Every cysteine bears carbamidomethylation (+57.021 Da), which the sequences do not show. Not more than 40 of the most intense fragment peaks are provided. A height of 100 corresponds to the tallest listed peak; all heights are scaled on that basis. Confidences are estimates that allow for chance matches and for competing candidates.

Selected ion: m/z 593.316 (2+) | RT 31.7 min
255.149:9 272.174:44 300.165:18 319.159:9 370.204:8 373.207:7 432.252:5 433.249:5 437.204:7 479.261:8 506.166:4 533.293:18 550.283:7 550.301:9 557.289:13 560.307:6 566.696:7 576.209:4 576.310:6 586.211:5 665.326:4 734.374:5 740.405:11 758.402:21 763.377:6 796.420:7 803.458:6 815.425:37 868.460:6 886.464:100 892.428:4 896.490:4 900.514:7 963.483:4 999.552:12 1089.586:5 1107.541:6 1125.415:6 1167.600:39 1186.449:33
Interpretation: WLAGPQTIN(deam)GK (95%)
Mods: deamidation on N9 | Chemical formula: C54H84N14O16 | Calculated monoisotopic mass: 1184.6190 Da | Backbone bonds with an ion: 7 of 10 | Organism: Caulobacter vibrioides | Order taken from the database: P5-Q6, N9-K11
Interpreted peaks:
886.464,y9
272.174,a2
815.425,y8
758.402,y7
300.165,b2
533.293,y5
999.552,y10
740.405,y7-H2O
319.159,y3
868.460,y9-H2O
432.252,y4

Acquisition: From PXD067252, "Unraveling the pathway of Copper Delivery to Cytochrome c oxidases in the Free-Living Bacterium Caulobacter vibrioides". The sample was taken from Caulobacter vibrioides NA1000. Proteolytic enzyme: trypsin. The mass spectrometer was timsTOF Pro.